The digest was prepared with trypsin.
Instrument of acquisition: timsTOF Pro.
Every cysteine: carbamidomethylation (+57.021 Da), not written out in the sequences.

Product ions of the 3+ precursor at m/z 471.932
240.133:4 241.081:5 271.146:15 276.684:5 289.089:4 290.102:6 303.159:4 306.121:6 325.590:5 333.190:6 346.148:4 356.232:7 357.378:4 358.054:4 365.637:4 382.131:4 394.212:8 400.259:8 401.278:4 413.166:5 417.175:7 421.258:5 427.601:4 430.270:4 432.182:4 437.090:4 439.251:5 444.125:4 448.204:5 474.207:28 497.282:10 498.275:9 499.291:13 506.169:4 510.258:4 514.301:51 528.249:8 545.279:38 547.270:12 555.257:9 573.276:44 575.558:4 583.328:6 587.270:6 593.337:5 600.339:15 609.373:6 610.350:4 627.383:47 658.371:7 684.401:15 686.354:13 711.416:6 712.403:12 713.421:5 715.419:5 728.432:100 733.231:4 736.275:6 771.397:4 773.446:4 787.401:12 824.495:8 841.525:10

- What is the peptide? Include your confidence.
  {"KGCAGVITLNRPK": "very strong"}

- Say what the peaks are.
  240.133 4 ?
241.081 5 ?
271.146 15 internal NR
276.684 5 ?
289.089 4 ?
290.102 6 ?
303.159 4 ?
306.121 6 ?
325.590 5 ?
333.190 6 ?
346.148 4 b3
356.232 7 ?
357.378 4 ?
358.054 4 ?
365.637 4 ?
382.131 4 ?
394.212 8 b8 2+
400.259 8 y3
401.278 4 ?
413.166 5 ?
417.175 7 ?
421.258 5 y7 2+
427.601 4 ?
430.270 4 ?
432.182 4 ?
437.090 4 ?
439.251 5 ?
444.125 4 ?
448.204 5 ?
474.207 28 b5
497.282 10 y4-NH3
498.275 9 ?
499.291 13 ?
506.169 4 ?
510.258 4 ?
514.301 51 y4
528.249 8 ?
545.279 38 a6
547.270 12 ?
555.257 9 b6-H2O
573.276 44 b6
575.558 4 ?
583.328 6 ?
587.270 6 ?
593.337 5 ?
600.339 15 ?
609.373 6 ?
610.350 4 y5-NH3
627.383 47 y5
658.371 7 ?
684.401 15 ?
686.354 13 b7
711.416 6 y6-NH3
712.403 12 ?
713.421 5 ?
715.419 5 ?
728.432 100 y6
733.231 4 ?
736.275 6 ?
771.397 4 ?
773.446 4 ?
787.401 12 b8
824.495 8 y7-NH3
841.525 10 y7

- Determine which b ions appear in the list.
  b3, b5, b6, b7 and b8.

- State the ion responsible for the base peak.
  m/z 728.432 is labelled y6, which refers to the last 6 residues (TLNRPK), charge 1+.